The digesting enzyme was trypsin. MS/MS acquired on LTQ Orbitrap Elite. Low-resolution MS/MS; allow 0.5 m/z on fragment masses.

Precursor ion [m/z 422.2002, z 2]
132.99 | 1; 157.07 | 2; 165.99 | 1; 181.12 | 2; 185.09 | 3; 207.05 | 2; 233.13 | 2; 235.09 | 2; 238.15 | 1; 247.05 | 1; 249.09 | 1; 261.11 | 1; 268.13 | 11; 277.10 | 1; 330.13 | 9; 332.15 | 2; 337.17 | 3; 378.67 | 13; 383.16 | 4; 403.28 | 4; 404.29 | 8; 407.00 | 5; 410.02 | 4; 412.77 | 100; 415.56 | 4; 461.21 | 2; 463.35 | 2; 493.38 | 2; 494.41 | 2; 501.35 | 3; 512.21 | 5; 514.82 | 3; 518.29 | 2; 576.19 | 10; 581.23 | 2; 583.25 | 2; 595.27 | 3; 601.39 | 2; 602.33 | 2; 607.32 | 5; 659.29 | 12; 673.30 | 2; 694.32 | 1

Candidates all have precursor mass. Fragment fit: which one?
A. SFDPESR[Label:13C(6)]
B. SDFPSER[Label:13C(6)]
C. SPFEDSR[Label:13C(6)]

SPFEDSR[Label:13C(6)], option C. The number of matched b and y ions is 6 for A, 3 for B and 11 for C.

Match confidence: 0.99
Identified fragments:
157.07,a2
181.12,y1
185.09,b2
268.13,y2
330.13,y5^2
378.67,y6^2
383.16,y3
412.77,precursor-H2O^2
461.21,b4
512.21,y4
576.19,b5
659.29,y5